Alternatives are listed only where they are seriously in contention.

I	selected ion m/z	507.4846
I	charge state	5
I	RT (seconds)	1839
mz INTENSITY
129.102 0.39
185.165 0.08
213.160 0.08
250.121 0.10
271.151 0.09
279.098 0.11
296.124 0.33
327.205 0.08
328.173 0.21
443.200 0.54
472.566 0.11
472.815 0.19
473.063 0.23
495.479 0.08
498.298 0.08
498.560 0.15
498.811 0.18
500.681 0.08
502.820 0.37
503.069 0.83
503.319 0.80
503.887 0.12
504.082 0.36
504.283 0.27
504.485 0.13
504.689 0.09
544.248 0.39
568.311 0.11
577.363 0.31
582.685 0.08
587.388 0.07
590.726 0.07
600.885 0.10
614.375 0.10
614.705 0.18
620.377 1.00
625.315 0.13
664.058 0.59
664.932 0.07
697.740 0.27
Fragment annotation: {"620.377": "y14^3+", "664.058": "y15^3+", "443.200": "b4", "544.248": "b5", "504.082": "precursor-17^5+", "577.363": "y13^3+", "504.283": "precursor-17^5+ isotope", "697.740": "y16^3+", "328.173": "b3", "504.485": "precursor-17^5+ 2nd isotope", "503.887": "precursor-18^5+", "271.151": "b2", "504.689": "precursor-17^5+ 3rd isotope"}
Best match: RNGDTMEYRKKQRPLKIRML
Probability correct: 0.90
Calculated monoisotopic mass: 2532.3893 Da
Precursor error: -1.1 ppm
Cleavages seen: 6 of 19
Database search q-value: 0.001
Taxon: Homo sapiens
Observed mass: 2532.387 Da
Order not fixed by the main ion series: R1-N2, Y8-L20

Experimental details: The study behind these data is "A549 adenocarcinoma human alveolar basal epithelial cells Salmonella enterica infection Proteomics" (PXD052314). The study's record names Escherichia coli and Homo sapiens. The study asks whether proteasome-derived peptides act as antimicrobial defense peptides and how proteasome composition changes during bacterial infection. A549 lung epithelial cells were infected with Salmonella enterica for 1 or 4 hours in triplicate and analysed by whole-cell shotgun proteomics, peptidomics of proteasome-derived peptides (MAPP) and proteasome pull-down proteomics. Sample conditions: strain: A549; material: cells. The spectra come from peptides that were not subjected to protease digestion. Instrument = Orbitrap Exploris 480; fragmentation = HCD.